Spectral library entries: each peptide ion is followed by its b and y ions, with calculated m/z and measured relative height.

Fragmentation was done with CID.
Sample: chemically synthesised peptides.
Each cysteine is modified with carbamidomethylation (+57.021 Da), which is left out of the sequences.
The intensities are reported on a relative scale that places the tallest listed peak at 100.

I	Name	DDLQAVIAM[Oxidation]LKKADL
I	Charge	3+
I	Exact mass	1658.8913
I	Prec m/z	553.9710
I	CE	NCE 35
231.061 / 9 (b2)
247.129 / 1 (y2)
318.166 / 1 (y3)
344.145 / 16 (b3)
344.224 / 16 (y6++)
417.741 / 8 (y7++)
446.261 / 1 (y4)
453.260 / 12 (y8++)
472.204 / 12 (b4)
509.802 / 29 (y9++)
543.241 / 11 (b5)
559.336 / 6 (y10++)
574.356 / 1 (y5)
594.855 / 100 (y11++)
607.826 / 1 (b11++)
642.309 / 5 (b6)
658.884 / 74 (y12++)
671.874 / 1 (b12++)
687.440 / 1 (y6)
707.392 / 3 (b13++)
715.426 / 52 (y13++)
755.393 / 3 (b7)
764.906 / 3 (b14++)
772.939 / 2 (y14++)
826.430 / 2 (b8)
834.475 / 1 (y7)
905.512 / 2 (y8)
973.466 / 1 (b9)
1018.597 / 1 (y9)
1086.550 / 1 (b10)
1117.665 / 1 (y10)
1188.702 / 1 (y11)

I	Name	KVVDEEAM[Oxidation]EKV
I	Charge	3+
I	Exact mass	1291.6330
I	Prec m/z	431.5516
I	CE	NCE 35
188.116 / 1 (y3++)
221.637 / 1 (b4++)
228.171 / 3 (b2)
246.181 / 4 (y2)
261.633 / 9 (y4++)
286.158 / 3 (b5++)
297.152 / 31 (y5++)
327.239 / 17 (b3)
350.679 / 16 (b6++)
361.673 / 4 (y6++)
375.224 / 17 (y3)
386.198 / 19 (b7++)
426.194 / 1 (y7++)
442.266 / 8 (b4)
459.715 / 13 (b8++)
483.708 / 7 (y8++)
522.259 / 39 (y4)
524.237 / 7 (b9++)
533.242 / 2 (y9++)
571.309 / 15 (b5)
582.776 / 2 (y10++)
588.284 / 100 (b10++)
593.296 / 27 (y5)
700.351 / 23 (b6)
722.339 / 4 (y6)
771.388 / 5 (b7)
851.382 / 1 (y7)
918.424 / 2 (b8)
966.408 / 1 (y8)
1047.466 / 7 (b9)

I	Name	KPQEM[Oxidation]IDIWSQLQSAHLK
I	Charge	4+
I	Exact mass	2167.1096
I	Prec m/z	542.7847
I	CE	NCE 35
199.132 / 2 (y3++)
226.155 / 7 (b2)
228.466 / 2 (y6+++)
242.132 / 3 (b4++)
260.197 / 2 (y2)
266.161 / 1 (y7+++)
278.166 / 1 (y5++)
315.649 / 9 (b5++)
337.858 / 1 (y9+++)
342.195 / 2 (y6++)
354.214 / 5 (b3)
372.191 / 12 (b6++)
397.256 / 4 (y3)
398.737 / 5 (y7++)
399.884 / 15 (y10+++)
429.705 / 61 (b7++)
437.579 / 22 (y11+++)
462.767 / 4 (y8++)
468.293 / 7 (y4)
475.921 / 13 (y12+++)
483.256 / 7 (b4)
486.247 / 42 (b8++)
506.283 / 46 (y9++)
513.616 / 6 (y13+++)
555.325 / 4 (y5)
562.628 / 6 (y14+++)
579.287 / 28 (b9++)
599.322 / 81 (y10++)
605.642 / 4 (y15+++)
630.292 / 21 (b5)
636.981 / 8 (b16+++)
648.328 / 5 (y16+++)
655.864 / 82 (y11++)
680.679 / 3 (y17+++)
683.383 / 7 (y6)
713.378 / 100 (y12++)
743.374 / 11 (b12++)
743.376 / 11 (b6)
769.920 / 18 (y13++)
796.468 / 2 (y7)
807.403 / 1 (b13++)
843.438 / 11 (y14++)
850.919 / 1 (b14++)
858.403 / 16 (b7)
886.438 / 1 (b15++)
924.526 / 1 (y8)
971.487 / 6 (b8)
1011.509 / 1 (b17++)
1011.558 / 1 (y9)
1020.515 / 1 (y17++)